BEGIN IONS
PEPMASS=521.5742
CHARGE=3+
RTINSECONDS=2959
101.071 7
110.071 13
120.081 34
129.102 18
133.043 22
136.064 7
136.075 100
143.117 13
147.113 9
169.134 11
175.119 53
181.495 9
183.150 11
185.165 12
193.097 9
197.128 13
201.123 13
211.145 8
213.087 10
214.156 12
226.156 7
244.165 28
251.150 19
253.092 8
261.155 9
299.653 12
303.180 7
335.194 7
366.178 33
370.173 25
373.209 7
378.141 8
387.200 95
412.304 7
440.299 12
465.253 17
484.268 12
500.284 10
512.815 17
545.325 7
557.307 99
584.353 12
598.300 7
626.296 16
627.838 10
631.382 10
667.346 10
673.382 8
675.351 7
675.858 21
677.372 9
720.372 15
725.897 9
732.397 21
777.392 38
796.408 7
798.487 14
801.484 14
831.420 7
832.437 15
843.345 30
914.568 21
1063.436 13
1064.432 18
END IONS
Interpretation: LHDPYC(+57.02)GYGIPDR (very strong, 99%)
Calculated mass: 1561.6984 Da
Matched intensity: 54%
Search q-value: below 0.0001
Protein: Dipeptidyl peptidase 1 (CPC2, A0A125YLA1)
Organism: Toxoplasma gondii
Ions assigned: 175.119 (y1) | 387.200 (y3) | 500.284 (y4) | 557.307 (y5) | 720.372 (y6) | 777.392 (y7) | 251.150 (b2) | 366.178 (b3) | 626.296 (b5) | 843.345 (b7) | 1063.436 (b9) | 370.173 (y3-NH3) | 598.300 (a5) | 183.150 (int(IP-CO)) | 211.145 (int(IP)) | 213.087 (int(DP)) | 253.092 (int(HD)) | 110.071 (H immonium) | 133.043 (C(cam) immonium) | 136.075 (Y immonium)

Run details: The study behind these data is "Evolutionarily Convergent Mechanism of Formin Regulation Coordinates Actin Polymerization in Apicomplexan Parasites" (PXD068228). The sample under study is from Toxoplasma gondii ME49. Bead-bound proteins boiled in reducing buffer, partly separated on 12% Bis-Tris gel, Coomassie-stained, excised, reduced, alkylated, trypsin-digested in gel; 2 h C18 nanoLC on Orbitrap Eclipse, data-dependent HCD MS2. Sample details: strain: ME49; extract: in-gel tryptic digest. Peptides were generated by digestion with trypsin. The mass spectrometer was Orbitrap Eclipse.